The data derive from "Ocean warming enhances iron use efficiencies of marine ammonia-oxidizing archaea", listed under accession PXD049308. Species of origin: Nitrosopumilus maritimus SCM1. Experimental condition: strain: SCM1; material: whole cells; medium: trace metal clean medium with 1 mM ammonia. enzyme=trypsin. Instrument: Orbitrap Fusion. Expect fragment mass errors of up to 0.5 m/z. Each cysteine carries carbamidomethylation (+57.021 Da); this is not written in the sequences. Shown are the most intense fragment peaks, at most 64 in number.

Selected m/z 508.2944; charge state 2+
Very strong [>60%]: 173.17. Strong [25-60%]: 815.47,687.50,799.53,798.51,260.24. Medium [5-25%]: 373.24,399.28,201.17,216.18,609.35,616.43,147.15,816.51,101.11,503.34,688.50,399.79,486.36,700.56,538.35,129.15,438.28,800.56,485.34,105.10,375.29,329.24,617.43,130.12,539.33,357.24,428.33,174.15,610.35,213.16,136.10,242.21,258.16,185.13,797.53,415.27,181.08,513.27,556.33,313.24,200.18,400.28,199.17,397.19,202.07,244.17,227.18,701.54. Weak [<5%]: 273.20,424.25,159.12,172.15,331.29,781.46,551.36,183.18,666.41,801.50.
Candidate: SIQAIQDIK - almost certain
Modifications: none | Elemental formula: C44H78N12O15 | Calculated mass: 1014.5710 Da | Precursor mass error: +3.2 ppm | Share of listed intensity explained: 52%
Ions assigned: 147.15 y1; 260.24 y2; 375.29 y3; 503.34 y4; 616.43 y5; 687.50 y6; 815.47 y7; 201.17 b2; 329.24 b3; 400.28 b4; 513.27 b5; 129.15 y1-H2O; 242.21 y2-H2O; 357.24 y3-H2O; 797.53 y7-H2O; 798.51 y7-NH3; 183.18 b2-H2O; 173.17 a2; 485.34 y4-H2O or a5; 617.43 y5 M+1; 688.50 y6 M+1; 816.51 y7 M+1